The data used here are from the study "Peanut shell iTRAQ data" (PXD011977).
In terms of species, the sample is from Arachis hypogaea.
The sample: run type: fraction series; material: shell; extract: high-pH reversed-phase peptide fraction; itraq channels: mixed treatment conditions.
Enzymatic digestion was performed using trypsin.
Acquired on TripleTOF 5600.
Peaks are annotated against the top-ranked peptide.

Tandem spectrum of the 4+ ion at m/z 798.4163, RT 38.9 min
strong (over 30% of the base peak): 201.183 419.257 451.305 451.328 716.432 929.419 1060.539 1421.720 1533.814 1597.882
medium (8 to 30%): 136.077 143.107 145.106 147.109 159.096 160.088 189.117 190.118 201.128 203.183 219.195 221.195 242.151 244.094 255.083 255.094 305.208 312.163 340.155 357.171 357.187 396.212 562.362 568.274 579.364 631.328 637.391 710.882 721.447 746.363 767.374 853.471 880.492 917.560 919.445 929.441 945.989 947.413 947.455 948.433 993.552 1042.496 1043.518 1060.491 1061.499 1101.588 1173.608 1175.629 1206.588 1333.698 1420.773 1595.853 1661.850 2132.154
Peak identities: 419.257 (b1), 631.328 (b3), 710.882 (y9^2), 716.432 (y3), 746.363 (b4), 919.445 (a7), 929.419 (b7-H2O), 947.455 (b7), 1042.496 (b8-H2O), 1060.539 (b8), 1173.608 (b9), 1333.698 (y8), 1533.814 (y10), 1661.850 (y11)
Best hit: (+304.21)-NPDDGGSIIQDLQISTMFTHHQK(+304.21)
Confidence: 99%
Mods: an iTRAQ 8-plex tag on the N-terminus and an iTRAQ 8-plex tag on K23 | Elemental formula: C124[13C]14H220N38[15N]2O44S | Theoretical neutral mass: 3189.6338 Da | Mass error: +0.7 ppm | Intensity explained: 32% | Bonds covered: 11 of 22 | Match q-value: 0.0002 | Precursor neutral mass: 3189.636 Da | Order taken from the database: P2-D3, G5-S7, Q10-L12, T16-H20, H21-K23